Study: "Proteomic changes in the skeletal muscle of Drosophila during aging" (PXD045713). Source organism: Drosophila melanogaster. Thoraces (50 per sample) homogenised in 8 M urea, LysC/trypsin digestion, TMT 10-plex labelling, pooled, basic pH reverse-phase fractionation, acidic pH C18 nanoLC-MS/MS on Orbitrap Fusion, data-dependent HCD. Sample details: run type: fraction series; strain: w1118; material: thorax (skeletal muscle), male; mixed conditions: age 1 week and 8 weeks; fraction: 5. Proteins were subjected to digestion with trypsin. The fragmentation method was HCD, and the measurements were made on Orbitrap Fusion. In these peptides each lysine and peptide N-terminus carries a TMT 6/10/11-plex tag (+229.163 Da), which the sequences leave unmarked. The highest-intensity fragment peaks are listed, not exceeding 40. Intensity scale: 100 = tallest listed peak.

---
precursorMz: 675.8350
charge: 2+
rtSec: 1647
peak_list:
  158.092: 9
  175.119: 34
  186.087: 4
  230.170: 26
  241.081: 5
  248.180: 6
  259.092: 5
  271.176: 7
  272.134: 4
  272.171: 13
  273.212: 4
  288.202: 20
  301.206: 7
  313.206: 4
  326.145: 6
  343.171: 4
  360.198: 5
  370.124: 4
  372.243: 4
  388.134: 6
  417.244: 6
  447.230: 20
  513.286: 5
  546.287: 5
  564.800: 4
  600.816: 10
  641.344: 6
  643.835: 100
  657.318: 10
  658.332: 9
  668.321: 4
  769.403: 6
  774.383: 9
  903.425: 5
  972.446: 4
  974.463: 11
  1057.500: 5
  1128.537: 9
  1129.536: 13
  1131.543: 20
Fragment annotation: y1-NH3 (158.092), y1 (175.119), whole tag (230.170), y3-NH3 (343.171), y3 (360.198), b3-CH4SO (513.286), b5-CH4SO (641.344), prec-CH4SO++ (643.835), b6-CH4SO (769.403), y8 (774.383), y9 (903.425), y10 (974.463)
What it could be:
1) M(+15.99)AEGAQGTGQR 99%
Mods: oxidation on M1
Molecular formula: C50[13C]4H92N17[15N]O20S
Precursor error: -0.4 ppm
Intensity explained: 51%
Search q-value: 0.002
Source protein: ER membrane protein complex subunit 4 (EMC4, Q9VNQ3)
Observed mass: 1349.655 Da
Order not shown by the fragments: G4-T8, G9-Q10